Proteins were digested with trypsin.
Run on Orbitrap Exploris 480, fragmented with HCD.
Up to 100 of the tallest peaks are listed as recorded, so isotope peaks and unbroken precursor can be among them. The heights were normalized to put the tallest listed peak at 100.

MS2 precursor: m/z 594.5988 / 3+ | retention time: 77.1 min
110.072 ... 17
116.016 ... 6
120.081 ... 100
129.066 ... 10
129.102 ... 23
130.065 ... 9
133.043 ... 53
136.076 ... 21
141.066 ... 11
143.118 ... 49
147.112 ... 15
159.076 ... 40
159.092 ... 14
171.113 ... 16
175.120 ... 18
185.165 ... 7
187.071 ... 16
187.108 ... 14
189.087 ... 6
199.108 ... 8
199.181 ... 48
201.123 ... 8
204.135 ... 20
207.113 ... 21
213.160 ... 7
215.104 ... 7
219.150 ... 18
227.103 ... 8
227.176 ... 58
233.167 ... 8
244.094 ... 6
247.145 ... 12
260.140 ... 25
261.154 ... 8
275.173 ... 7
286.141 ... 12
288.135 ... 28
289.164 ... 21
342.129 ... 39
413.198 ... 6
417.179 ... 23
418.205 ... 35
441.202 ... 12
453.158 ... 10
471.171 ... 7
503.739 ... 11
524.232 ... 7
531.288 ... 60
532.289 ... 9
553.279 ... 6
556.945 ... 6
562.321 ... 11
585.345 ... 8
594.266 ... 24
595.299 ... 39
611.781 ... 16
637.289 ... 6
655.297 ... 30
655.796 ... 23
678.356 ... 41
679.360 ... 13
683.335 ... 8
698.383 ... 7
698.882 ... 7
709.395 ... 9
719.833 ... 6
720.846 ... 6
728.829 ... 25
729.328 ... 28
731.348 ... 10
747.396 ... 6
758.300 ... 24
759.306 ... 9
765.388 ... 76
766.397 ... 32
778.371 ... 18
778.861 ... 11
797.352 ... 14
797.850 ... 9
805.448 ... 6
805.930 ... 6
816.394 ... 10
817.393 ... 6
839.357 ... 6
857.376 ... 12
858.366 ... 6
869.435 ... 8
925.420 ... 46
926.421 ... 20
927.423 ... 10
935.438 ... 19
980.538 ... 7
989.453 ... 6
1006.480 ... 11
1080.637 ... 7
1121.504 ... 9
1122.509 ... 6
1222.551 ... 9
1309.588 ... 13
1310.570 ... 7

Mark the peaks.
120.08 -> F immonium; 765.39 -> y6; 531.29 -> y4; 133.04 -> C(cam) immonium; 925.42 -> y7; 678.36 -> y5; 342.13 -> int PED; 418.21 -> y3; 766.40 -> y6 M+1; 288.14 -> b2; 260.14 -> a2; 758.30 -> b6; 417.18 -> b3; 289.16 -> y2; 926.42 -> y7 M+1; 175.12 -> y1; 159.09 -> W immonium; 679.36 -> y5 M+1; 441.20 -> int PEDV; 857.38 -> b7; 503.74 -> y8-H2O^2; 1006.48 -> y8-H2O; 927.42 -> y7 M+2; 759.31 -> b6 M+1; 532.29 -> y4 M+1; 1121.50 -> y9-H2O; 471.17 -> int EPED; 839.36 -> b7-H2O; 1122.51 -> y9-H2O M+1

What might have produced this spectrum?
TWEPEDVC(+57.02)SFLENR, 99%
Likely interfering peptide: LLVFSTDAGFHFAGDGK/3 at m/z 594.63, with 147.11 -> y1; 204.14 -> y2; 227.18 -> b2; 731.35 -> y7; 935.44 -> y9; 1222.55 -> y12; 1309.59 -> y13